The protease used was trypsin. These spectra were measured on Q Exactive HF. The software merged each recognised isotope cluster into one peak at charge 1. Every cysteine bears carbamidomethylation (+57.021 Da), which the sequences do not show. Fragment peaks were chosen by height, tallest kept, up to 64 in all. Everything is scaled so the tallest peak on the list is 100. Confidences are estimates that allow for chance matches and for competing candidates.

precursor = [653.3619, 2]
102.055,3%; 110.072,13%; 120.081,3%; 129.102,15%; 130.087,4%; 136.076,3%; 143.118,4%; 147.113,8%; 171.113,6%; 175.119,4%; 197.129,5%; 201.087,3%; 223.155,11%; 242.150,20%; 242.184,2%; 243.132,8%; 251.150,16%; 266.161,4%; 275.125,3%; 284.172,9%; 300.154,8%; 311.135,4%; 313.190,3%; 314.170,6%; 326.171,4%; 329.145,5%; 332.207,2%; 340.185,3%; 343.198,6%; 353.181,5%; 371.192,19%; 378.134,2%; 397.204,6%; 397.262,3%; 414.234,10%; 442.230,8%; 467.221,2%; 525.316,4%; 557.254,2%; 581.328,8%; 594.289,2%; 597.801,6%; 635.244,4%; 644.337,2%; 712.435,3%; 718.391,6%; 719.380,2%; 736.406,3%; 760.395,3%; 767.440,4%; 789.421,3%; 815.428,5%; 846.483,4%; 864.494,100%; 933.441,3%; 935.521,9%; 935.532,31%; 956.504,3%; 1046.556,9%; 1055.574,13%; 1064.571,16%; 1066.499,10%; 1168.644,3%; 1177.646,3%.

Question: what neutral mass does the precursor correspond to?
By the relation M = (m/z − 1.00728) × 2, M is 1304.709 Da.

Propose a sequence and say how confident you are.
AGLEAPLEQIHK
Assignment confidence: secure

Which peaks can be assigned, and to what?
m/z 102.06: immonium E
m/z 110.07: immonium H
m/z 129.10: y1-H2O
m/z 130.09: y1-NH3
m/z 143.12: GL-CO internal
m/z 147.11: y1
m/z 171.11: GL internal
m/z 201.09: EA internal
m/z 223.16: IH-CO internal
m/z 242.15: b3
m/z 243.13: LE internal
m/z 251.15: IH internal
m/z 266.16: y2-H2O
m/z 284.17: y2
m/z 300.15: GLE internal
m/z 314.17: LEA internal
m/z 340.19: PLE internal
m/z 343.20: a4
m/z 353.18: b4-H2O
m/z 371.19: b4
m/z 414.23: a5
m/z 442.23: b5
m/z 525.32: y4
m/z 581.33: PLEQI internal
m/z 718.39: PLEQIH internal
m/z 767.44: y6
m/z 846.48: y7-H2O
m/z 864.49: y7
m/z 935.53: y8
m/z 1046.56: y9-H2O
m/z 1064.57: y9

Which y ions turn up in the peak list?
y1, y2, y4, y6, y7, y8 and y9.